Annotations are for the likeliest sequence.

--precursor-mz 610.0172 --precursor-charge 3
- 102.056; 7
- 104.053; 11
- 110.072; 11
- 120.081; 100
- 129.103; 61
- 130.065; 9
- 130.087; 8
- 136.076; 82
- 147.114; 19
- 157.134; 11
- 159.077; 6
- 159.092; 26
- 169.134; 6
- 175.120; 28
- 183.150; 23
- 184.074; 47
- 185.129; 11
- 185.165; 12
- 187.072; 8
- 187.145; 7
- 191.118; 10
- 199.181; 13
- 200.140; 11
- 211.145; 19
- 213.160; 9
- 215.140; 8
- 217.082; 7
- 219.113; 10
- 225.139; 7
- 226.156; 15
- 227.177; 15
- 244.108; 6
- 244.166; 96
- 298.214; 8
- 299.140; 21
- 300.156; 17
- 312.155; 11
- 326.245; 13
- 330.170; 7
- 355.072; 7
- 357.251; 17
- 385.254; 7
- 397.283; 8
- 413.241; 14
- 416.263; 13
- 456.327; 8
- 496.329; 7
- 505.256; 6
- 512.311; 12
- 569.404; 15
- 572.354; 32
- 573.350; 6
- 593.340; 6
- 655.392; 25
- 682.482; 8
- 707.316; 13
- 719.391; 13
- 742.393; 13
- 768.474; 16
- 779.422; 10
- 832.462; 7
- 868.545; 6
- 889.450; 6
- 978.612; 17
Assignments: 120.081 F immonium | 244.166 y(2)+ | 129.103 y(1)-H2O+ | 159.092 W immonium | 147.114 y(1)+ | 357.251 y(3)+ | 300.156 VEA internal | 226.156 y(2)-H2O+ | 569.404 y(5)+ | 413.241 DALL internal | 742.393 b(7)+ | 326.245 LLV internal | 200.140 b(2)+ | 130.087 y(1)-NH3+ | 298.214 ALL internal | 682.482 y(6)+ | 456.327 y(4)+ | 397.283 ALLV internal | 102.056 E immonium | 832.462 b(16)-H2O++ | 868.545 y(8)+ | 889.450 b(8)+
Ranking: {"AKWGVEAFADALLVIPK": "confident, 99%"}
Formula: C88H138N20O22; Calculated mass: 1827.0295 Da; Share of listed intensity explained: 44%; Cleavages seen: 10 of 16; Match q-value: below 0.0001; Source protein: T-complex protein 1 subunit zeta (NCU09709, Q7S2R7); Position in protein: 436-452; Protein's organism: Neurospora crassa

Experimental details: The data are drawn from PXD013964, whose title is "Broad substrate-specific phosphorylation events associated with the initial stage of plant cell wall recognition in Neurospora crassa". Sampled organism(s): Neurospora crassa. Sample details: strain: FGSC 2489; genotype: wild type; medium: Vogel's salts, pre-grown on 2% sucrose; treatment: cellobiose; dose: 0.5%; time: 2 minute. Protease: trypsin. Instrument: Q Exactive.